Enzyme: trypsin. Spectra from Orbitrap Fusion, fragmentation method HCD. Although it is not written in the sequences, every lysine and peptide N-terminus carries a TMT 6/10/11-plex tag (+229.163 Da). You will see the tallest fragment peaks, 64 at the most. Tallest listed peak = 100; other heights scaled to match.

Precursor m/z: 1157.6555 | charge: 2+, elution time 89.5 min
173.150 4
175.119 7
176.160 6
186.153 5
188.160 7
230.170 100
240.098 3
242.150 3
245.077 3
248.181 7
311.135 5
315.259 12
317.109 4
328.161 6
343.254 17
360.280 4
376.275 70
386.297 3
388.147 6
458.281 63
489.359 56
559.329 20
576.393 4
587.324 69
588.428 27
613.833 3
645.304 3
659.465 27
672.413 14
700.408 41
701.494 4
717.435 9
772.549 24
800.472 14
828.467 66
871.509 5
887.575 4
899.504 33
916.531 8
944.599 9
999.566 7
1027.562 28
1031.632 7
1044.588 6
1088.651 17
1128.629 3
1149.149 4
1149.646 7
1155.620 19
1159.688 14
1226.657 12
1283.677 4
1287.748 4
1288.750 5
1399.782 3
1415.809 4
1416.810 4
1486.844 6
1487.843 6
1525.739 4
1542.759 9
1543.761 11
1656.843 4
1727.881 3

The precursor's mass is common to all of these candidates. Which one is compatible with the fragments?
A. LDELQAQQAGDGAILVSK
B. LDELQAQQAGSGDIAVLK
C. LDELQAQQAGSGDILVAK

Chosen: B (LDELQAQQAGSGDIAVLK). Match counts for b and y ions: 17 for A, 24 for B and 22 for C.

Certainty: 0.99
Peak labels: 230.170 whole tag; 242.150 int LQ; 245.077 int DE; 315.259 a1; 317.109 int GSGD; 328.161 int QAQ; 343.254 b1; 376.275 y1; 458.281 b2; 489.359 y2; 559.329 a3; 587.324 b3; 588.428 y3; 659.465 y4; 672.413 a4; 700.408 b4; 772.549 y5; 800.472 a5; 828.467 b5; 871.509 a6; 887.575 y6; 899.504 b6; 944.599 y7; 999.566 a7; 1027.562 b7; 1031.632 y8; 1088.651 y9; 1149.149 prec-17^2+; 1149.646 prec-17^2+ M+1; 1155.620 b8; 1159.688 y10; 1226.657 b9; 1283.677 b10; 1287.748 y11; 1288.750 y11 M+1; 1415.809 y12; 1416.810 y12 M+1; 1486.844 y13; 1487.843 y13 M+1; 1525.739 b13-17; 1542.759 b13; 1543.761 b13 M+1